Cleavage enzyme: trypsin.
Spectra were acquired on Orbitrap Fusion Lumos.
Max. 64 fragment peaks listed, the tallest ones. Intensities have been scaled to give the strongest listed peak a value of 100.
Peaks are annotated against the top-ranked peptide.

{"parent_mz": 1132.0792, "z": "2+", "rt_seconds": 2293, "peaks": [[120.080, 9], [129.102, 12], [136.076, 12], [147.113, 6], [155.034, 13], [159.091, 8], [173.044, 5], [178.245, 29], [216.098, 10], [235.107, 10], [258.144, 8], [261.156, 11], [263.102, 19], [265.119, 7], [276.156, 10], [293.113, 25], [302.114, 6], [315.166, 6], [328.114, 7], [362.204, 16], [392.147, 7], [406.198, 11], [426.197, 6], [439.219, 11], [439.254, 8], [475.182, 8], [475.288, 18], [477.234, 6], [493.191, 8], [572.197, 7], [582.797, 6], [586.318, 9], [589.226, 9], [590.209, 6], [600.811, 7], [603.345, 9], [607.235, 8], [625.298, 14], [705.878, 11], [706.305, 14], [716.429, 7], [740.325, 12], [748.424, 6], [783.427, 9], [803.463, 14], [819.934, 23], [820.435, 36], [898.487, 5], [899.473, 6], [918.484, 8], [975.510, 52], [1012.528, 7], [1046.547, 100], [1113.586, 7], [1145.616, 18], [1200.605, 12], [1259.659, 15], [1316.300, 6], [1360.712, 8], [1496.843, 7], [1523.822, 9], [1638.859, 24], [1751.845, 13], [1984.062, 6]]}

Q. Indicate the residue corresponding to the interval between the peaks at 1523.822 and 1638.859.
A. That is a gap of 115.037, so it matches aspartate (D) (residue mass 115.027).

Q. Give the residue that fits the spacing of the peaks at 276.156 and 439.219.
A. The spacing comes out at 163.063. That corresponds to tyrosine (Y), residue mass 163.063.

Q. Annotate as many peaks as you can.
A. y1 = 147.113 | y2 = 276.156 | y3 = 439.219 | y4 = 625.298 | y5 = 740.325 | b6 = 783.427 | b8 = 1012.528 | b9 = 1113.586 | b10 = 1200.605 | b10²⁺ = 600.811 | b12²⁺ = 705.878 | b13 = 1523.822 | b14 = 1638.859 | b14²⁺ = 819.934 | y1-H2O = 129.102 | y2-H2O = 258.144 | int(PLID) = 439.254 | immonium Y = 136.076 | immonium W = 159.091 | b14²⁺ M+1 = 820.435

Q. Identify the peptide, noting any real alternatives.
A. RLNVYHTQTSPLIDWYEK (confidence 0.99)

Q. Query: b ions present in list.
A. b6, b8, b9, b10, b12, b13 and b14.

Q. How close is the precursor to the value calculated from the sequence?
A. Calculated m/z 1132.0789 implies an error of +0.2 ppm.